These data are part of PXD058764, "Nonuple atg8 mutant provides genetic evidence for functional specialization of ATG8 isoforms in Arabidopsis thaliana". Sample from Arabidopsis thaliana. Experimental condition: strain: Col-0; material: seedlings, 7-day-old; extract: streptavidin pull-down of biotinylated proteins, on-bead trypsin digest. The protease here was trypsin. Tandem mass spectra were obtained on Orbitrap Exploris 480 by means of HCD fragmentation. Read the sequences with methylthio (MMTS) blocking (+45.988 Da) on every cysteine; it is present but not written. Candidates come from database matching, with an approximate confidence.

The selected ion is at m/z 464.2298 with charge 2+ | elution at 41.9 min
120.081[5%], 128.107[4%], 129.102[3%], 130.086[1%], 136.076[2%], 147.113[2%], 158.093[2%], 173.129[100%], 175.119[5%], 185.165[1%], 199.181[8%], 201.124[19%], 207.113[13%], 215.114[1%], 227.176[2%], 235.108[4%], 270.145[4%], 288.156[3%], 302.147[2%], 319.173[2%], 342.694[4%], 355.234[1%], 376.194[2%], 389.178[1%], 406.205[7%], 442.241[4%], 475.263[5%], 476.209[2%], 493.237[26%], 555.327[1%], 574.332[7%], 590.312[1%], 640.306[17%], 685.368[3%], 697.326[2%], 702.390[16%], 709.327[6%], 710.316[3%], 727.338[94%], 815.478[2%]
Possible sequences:
1. SISFSSSGR (very high, 99%)
Mods: none
Bond coverage: 6 of 8
Neutral mass: 926.445 Da
Residues the ladder does not order: S1-I2, S7-G8
Labelled peaks: immonium F at 120.081, y1-NH3 at 158.093, a2 at 173.129, y1 at 175.119, b2 at 201.124, internal-SF-CO at 207.113, y2-NH3 at 215.114, internal-SF at 235.108, b3-H2O at 270.145, b3 at 288.156, y3-NH3 at 302.147, y3 at 319.173, y4-NH3 at 389.178, y4 at 406.205, y5-NH3 at 476.209, y5 at 493.237, y6 at 640.306, y7-H2O at 709.327, y7-NH3 at 710.316, y7 at 727.338